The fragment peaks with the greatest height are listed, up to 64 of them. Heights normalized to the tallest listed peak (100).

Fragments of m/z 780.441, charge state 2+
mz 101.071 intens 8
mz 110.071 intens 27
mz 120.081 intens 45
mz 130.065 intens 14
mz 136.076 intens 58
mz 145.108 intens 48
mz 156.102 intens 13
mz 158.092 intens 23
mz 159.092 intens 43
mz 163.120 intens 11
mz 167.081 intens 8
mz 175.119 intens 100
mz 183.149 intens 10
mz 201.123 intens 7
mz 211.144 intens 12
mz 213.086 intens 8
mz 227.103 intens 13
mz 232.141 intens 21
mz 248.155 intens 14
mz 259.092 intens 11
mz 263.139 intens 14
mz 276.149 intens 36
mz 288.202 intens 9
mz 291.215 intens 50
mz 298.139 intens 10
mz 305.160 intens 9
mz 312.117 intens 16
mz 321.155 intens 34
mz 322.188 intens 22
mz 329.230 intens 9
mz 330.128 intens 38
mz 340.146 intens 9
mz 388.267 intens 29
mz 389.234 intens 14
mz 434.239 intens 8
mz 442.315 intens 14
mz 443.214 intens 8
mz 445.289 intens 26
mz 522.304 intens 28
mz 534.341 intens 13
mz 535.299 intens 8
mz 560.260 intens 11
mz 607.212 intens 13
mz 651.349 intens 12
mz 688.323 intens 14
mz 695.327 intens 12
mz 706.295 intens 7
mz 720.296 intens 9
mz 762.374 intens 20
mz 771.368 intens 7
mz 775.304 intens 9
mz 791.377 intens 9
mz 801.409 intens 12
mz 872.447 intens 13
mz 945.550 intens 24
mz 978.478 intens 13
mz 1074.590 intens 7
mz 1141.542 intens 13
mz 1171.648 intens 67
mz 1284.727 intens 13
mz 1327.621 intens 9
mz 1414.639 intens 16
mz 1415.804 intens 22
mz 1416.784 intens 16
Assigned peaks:
ion	m/z
y1	175.119
y10	1171.648
intact tag	145.108
immonium W	159.092
b1	276.149
y8	945.550
y1-NH3	158.092
b2	389.234
a1	248.155
y11	1284.727
int(PEA)	298.139
y2	288.202
y9	1074.590
Peptide matches:
* [+144.1021]-MLPEASSLWLLR (confident)
Modified residues: an iTRAQ 4-plex tag on the N-terminus
Elemental formula: C69[13C]3H118N17[15N]O18S
Calculated monoisotopic mass: 1558.8663 Da
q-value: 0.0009
From protein: Non-receptor tyrosine-protein kinase TNK1 (Tnk1, Q99ML2)
Residues: 1-12
Order not shown by the fragments: A5-L10

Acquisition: Source organism: Mus musculus. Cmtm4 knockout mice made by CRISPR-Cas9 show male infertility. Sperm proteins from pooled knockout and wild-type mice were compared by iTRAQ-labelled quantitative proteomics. The sample: material: sperm; itraq mix: Cmtm4 knockout and wild type. Peptides were generated by digestion with trypsin. Data were collected on Q Exactive.